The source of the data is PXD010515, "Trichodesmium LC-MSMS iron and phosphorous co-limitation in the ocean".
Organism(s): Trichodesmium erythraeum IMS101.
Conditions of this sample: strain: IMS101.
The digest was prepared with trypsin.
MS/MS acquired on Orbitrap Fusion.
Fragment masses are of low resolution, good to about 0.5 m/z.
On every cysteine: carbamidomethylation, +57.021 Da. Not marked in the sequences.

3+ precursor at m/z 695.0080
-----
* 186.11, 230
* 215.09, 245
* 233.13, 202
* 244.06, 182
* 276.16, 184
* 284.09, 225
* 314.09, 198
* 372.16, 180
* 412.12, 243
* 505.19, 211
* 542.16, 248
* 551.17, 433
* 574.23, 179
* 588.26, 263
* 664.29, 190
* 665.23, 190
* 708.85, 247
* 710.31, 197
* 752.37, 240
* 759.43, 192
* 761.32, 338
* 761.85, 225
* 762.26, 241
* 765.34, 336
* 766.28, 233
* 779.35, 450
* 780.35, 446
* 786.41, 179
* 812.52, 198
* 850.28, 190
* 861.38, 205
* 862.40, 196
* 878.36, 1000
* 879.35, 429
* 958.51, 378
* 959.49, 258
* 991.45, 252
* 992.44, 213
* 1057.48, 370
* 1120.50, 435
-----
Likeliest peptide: ANPNNATTYQANASIYLEK (90%); or VDVFTPDDHVGDVIGDLNR (5%)
Molecular formula: C90H139N25O32
Precursor mass error: +0.2 ppm
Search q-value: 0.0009
Species: Trichodesmium erythraeum
Neutral mass: 2082.002 Da
Residues whose order the peaks leave open: A1-N2, P3-Q10, N12-A13, I15-L17, E18-K19
Peak assignments under the best match:
| m/z | ion |
|---|---|
| 186.11 | b2 |
| 276.16 | y2 |
| 372.16 | y3-NH3 |
| 505.19 | y9²⁺ |
| 574.23 | b11²⁺ |
| 710.31 | b14²⁺ |
| 752.37 | y6 |
| 1057.48 | b10-H2O |